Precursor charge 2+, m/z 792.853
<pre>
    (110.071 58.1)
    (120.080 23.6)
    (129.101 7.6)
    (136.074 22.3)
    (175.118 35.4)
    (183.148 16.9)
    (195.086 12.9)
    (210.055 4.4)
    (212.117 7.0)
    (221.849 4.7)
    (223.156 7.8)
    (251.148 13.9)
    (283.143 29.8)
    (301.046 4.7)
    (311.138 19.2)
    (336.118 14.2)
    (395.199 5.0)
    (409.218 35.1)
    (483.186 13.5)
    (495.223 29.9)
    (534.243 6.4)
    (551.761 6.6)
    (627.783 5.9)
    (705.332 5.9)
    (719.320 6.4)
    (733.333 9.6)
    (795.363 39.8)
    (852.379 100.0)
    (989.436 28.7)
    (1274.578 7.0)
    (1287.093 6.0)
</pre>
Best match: FYGDLHGPSSDAYR
Confidence: 99%
Chemical formula: C71H97N19O23; Monoisotopic mass: 1583.7005 Da; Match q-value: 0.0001; Protein: Glutathionylspermidine synthase pre-ATP-grasp-like domain-containing protein (NITMOv2_4077, A0A0K2GHR0); Position in protein: 159-172; Observed mass: 1583.691 Da; Order not shown by the fragments: G3-D4, P8-D11, A12-Y13
Annotation: 110.071 imm(H) | 120.080 imm(F) | 136.074 imm(Y) | 175.118 y1 | 195.086 internal HG | 223.156 internal LH-CO | 251.148 internal LH | 283.143 a2 | 311.138 b2 | 336.118 internal YGD | 409.218 y3 | 483.186 b4 | 495.223 y9++ | 551.761 y10++ | 705.332 a6 | 719.320 y13++ | 733.333 b6 | 795.363 y7 | 852.379 y8 | 989.436 y9 | 1274.578 y12

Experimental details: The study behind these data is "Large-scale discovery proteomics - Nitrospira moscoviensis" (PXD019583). This one is from Nitrospira moscoviensis. Experimental condition: run type: fraction series; strain: M-1; genome: NZ_CP011801.1; material: cells; medium: NOB mineral salts medium with nitrite; setting: membrane bioreactor, steady state; extract: soluble protein fraction, high pH reversed-phase fractionated; fraction: high pH fraction 4. Cleavage enzyme: trypsin. The instrument used was Q Exactive.